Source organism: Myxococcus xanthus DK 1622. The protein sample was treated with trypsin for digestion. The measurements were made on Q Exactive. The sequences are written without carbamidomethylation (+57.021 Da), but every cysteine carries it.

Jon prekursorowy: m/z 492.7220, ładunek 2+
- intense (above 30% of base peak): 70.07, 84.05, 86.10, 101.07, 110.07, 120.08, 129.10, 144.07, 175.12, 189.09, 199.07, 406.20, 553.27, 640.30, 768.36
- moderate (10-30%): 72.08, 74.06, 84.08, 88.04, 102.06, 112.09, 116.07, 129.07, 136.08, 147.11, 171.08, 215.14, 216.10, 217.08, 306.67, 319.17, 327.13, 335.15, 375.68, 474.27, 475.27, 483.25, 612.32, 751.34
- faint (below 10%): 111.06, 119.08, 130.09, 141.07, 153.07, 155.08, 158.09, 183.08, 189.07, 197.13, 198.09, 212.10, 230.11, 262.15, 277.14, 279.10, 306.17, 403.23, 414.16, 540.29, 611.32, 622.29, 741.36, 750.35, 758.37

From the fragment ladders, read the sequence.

Neutral mass 983.429 Da (precursor m/z 492.7220, 2+).

y ions, from the C-terminus, starting at water plus a proton (19.018):
y1 175.12: +156.10 = R
y2 262.15: +87.03 = S
y3 319.17: +57.02 = G
y4 406.20: +87.03 = S
y5 553.27: +147.07 = F
y6 640.30: +87.03 = S
y7 768.36: +128.06 = Q
Delta mass, final y ion to intact peptide (MH+): 216.08 = a gap (could be D + T, or E + S, in either order)

That gives {216.08}QSFSGSR; these steps do not settle the rest.

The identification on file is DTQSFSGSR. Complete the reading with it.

The gap of 216.08 is DT, calculated 216.075.
Total: 983.431 Da calculated, 983.429 Da from the precursor.

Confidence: 99%
Peak assignments: 175.12 y1 | 262.15 y2 | 319.17 y3 | 406.20 y4 | 553.27 y5 | 277.14 y5++ | 640.30 y6 | 768.36 y7 | 217.08 b2 | 158.09 y1-NH3 | 622.29 y6-H2O | 750.35 y7-H2O | 751.34 y7-NH3 | 375.68 y7-H2O++ | 199.07 b2-H2O | 327.13 b3-H2O | 414.16 b4-H2O | 88.04 a1 | 189.09 a2 | 198.09 internal-QS-H2O | 212.10 internal-TQ-H2O | 216.10 internal-QS | 230.11 internal-TQ | 74.06 immonium T | 84.05 immonium Q-NH3 | 101.07 immonium Q | 112.09 immonium R-NH3 | 120.08 immonium F